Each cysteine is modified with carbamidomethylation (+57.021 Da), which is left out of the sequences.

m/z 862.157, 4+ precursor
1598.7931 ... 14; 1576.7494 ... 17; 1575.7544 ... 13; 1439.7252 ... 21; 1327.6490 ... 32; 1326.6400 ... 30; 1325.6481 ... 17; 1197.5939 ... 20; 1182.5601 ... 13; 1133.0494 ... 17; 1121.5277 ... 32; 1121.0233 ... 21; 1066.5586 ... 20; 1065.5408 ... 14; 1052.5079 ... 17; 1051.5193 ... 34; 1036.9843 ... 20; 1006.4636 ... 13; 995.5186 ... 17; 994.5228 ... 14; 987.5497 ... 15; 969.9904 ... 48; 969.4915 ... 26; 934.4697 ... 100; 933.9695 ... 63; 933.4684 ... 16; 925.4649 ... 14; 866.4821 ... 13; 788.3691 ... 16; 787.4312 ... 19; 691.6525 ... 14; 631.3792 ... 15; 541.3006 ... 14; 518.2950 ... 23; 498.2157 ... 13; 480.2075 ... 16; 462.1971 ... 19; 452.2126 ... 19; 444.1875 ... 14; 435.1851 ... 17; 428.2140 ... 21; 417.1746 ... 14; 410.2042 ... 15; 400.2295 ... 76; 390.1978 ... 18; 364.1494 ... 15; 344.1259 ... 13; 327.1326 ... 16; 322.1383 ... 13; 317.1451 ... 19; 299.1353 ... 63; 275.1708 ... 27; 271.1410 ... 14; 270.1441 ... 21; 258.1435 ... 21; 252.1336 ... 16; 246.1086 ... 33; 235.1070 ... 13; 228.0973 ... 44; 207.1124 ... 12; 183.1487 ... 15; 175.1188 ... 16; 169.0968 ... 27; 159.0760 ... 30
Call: QSPMDVTYGILPAPIGDDPEHWLNHFDPQR [60%]
Assigned peaks: 400.2295 [y3]; 1121.5277 [y19++ 13C]; 1121.0233 [y19++]; 1036.9843 [y17++]; 1576.7494 [y12 13C]; 175.1188 [y1]; 788.3691 [y12++]; 444.1875 [b4]; 691.6525 [y17+++]; 1575.7544 [y12]

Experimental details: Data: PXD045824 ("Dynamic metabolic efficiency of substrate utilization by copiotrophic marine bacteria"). Species in the dataset: Alteromonas macleodii and Ruegeria pomeroyi DSS-3. Protease: trypsin. Spectra from Orbitrap Fusion.